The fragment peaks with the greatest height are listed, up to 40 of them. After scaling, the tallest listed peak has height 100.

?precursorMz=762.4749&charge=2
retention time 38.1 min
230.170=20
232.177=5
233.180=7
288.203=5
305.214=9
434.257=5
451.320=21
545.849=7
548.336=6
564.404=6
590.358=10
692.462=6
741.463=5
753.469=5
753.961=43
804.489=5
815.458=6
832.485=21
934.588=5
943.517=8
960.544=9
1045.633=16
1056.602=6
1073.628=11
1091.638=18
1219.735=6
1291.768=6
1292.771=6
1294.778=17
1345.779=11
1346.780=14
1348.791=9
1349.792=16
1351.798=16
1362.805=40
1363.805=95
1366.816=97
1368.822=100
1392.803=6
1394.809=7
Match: (+304.21)-ERLEQIK(+304.21)
Certainty: high, 99%
Mods: a TMTpro tag on the N-terminus and a TMTpro tag on K7 | Chemical formula: C55[13C]14H120N14[15N]4O19 | Calculated monoisotopic mass: 1522.9328 Da | Matched intensity: 28% | Backbone bonds with an ion: 5 of 6 | Protein: Eukaryotic translation initiation factor 3 subunit A (EIF3A, Q14152) | Organism: Homo sapiens | Neutral mass: 1522.935 Da
Fragment assignments: 753.96 is precursor-NH3++; 451.32 is y1; 832.49 is b4; 1045.63 is a6; 1073.63 is b6; 590.36 is b2; 305.21 is whole tag; 960.54 is b5; 943.52 is b5-NH3; 545.85 is y6++; 692.46 is y3; 815.46 is b4-NH3; 564.40 is y2; 1056.60 is b6-NH3; 804.49 is a4; 753.47 is precursor-H2O++; 434.26 is b1; 934.59 is y5

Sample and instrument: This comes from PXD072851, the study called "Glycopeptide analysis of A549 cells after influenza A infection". Sample details: organism: Homo sapiens; influenza A virus; strain: A549; material: cells; fraction: F13. Digestion: trypsin. For these spectra the fragmentation method was HCD.